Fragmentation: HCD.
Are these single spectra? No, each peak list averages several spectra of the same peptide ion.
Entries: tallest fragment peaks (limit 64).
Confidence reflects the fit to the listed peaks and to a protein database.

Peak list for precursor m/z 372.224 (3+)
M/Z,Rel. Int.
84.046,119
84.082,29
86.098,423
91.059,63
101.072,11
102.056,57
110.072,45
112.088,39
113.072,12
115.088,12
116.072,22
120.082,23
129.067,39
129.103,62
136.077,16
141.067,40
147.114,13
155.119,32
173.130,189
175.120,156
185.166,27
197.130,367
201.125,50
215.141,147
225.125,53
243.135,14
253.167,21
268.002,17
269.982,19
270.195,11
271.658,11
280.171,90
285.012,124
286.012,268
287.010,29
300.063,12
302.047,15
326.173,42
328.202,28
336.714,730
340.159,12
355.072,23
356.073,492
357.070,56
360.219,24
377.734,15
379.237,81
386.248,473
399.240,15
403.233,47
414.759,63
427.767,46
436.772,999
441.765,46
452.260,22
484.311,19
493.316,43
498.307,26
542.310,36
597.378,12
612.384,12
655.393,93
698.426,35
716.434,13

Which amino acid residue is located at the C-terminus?
Residue: arginine (R).

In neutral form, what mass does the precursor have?
It is 1113.650 Da, since (m/z − 1.00728) × 3 gives that value.

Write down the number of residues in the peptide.
9 residues.

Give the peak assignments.
  436.772 y7(2+)
  336.714 y5(2+)
  386.248 y6(2+)
  86.098 immonium L/I
  173.130 int TV-CO
  175.120 y1
  215.141 a2
  84.046 immonium E-H2O
  655.393 y5-NH3
  280.171 y4(2+)
  102.056 a1
  225.125 b2-H2O
  201.125 int TV
  403.233 y3
  427.767 y7-H2O(2+)
  493.316 y8(2+)
  326.173 b3-H2O
  112.088 immonium R-NH3
  542.310 y4-NH3
  328.202 y5-NH3(2+)
  498.307 int LRVE
  484.311 y8-H2O(2+)
  377.734 y6-NH3(2+)
  243.135 b2
  271.658 y4-NH3(2+)
  270.195 int LR

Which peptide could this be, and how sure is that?
1) ELTVLRVER	very strong

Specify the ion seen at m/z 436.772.
Peak m/z 436.772 -> y7(2+): the last 7 residues (TVLRVER), charge 2+.

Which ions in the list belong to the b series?
b2.

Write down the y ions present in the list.
y1, y3, y4, y5, y6, y7 and y8.